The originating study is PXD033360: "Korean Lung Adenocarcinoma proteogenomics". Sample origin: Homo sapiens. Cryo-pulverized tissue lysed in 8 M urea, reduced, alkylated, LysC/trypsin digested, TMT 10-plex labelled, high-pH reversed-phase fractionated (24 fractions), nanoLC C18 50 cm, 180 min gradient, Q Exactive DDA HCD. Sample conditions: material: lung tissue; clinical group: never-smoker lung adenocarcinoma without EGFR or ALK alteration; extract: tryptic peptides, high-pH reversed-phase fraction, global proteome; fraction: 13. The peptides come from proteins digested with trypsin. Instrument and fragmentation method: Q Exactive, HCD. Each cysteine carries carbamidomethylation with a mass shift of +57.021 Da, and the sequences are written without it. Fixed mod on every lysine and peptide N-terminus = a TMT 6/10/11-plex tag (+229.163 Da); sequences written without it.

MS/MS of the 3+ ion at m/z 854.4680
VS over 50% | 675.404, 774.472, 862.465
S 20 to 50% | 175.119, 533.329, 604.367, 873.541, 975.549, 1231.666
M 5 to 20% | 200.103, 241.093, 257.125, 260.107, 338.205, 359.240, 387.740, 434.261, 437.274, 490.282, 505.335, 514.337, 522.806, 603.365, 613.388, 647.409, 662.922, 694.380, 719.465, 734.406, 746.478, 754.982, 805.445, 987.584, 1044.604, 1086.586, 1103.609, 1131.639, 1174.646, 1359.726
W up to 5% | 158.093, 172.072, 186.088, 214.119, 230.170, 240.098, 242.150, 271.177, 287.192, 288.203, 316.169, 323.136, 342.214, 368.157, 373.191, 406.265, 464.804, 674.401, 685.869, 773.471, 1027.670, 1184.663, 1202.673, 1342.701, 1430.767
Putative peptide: GFVAAVVNGSAQGAQIGAMLMAIR
Assignment confidence: 0.99
Could also be: none close
Precursor mass error: +0.0 ppm
Explained intensity: 84%
Bond coverage: 23 of 23
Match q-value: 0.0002
Protein's organism: Homo sapiens
Residues whose order the peaks leave open: none
Annotation: 175.119 -> y1, 288.203 -> y2, 359.240 -> y3, 490.282 -> y4, 603.365 -> y5, 734.406 -> y6, 805.445 -> y7, 862.465 -> y8, 975.549 -> y9, 1103.609 -> y10, 1174.646 -> y11, 1231.666 -> y12, 1359.726 -> y13, 1430.767 -> y14, 287.192 -> b1, 434.261 -> b2, 533.329 -> b3, 604.367 -> b4, 675.404 -> b5, 774.472 -> b6, 873.541 -> b7, 987.584 -> b8, 1044.604 -> b9, 1131.639 -> b10, 1202.673 -> b11, 158.093 -> y1-NH3, 271.177 -> y2-NH3, 342.214 -> y3-NH3, 1086.586 -> y10-NH3, 1342.701 -> y13-NH3, 1184.663 -> b11-H2O, 406.265 -> a2, 505.335 -> a3, 647.409 -> a5, 746.478 -> a6, 172.072 -> internal NG, 186.088 -> internal QG, 200.103 -> internal AQ, 214.119 -> internal VN, 242.150 -> internal QI, 257.125 -> internal AQG, 260.107 -> internal GAM, 316.169 -> internal AML, 373.191 -> internal IGAM, 230.170 -> tag ion